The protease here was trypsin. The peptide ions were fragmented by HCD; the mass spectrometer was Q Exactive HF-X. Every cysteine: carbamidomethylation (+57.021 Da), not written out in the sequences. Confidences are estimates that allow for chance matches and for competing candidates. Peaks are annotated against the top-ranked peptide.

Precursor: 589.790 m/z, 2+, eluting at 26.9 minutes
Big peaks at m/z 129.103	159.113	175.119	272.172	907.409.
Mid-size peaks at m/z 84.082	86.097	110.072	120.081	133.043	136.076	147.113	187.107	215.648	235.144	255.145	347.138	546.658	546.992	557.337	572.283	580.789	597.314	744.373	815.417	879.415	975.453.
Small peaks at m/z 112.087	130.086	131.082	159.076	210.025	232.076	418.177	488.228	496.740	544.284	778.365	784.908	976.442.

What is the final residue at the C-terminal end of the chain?
Arginine [R].

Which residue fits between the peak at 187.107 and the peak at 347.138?
Peak-to-peak difference 160.031; matches cysteine (C) with carbamidomethylation, residue mass 160.031.

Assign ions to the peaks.
y(1) (175.119); y(2) (272.172); y(8)²⁺ (496.740); b(2) (187.107); b(3) (347.138); b(4) (418.177); b(7) (778.365); b(8) (907.409); y(2)-NH3 (255.145); y(5)-NH3 (597.314); y(6)-NH3 (744.373); y(7)-NH3 (815.417); y(8)-NH3 (975.453); y(8)-NH3²⁺ (488.228); a(2) (159.113); a(8) (879.415); parent-H2O²⁺ (580.789); int CA (232.076); immonium R-NH3 (112.087); immonium F (120.081); immonium C(cam) (133.043)

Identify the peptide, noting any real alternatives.
SVCAFGREPR
Reliability: near certain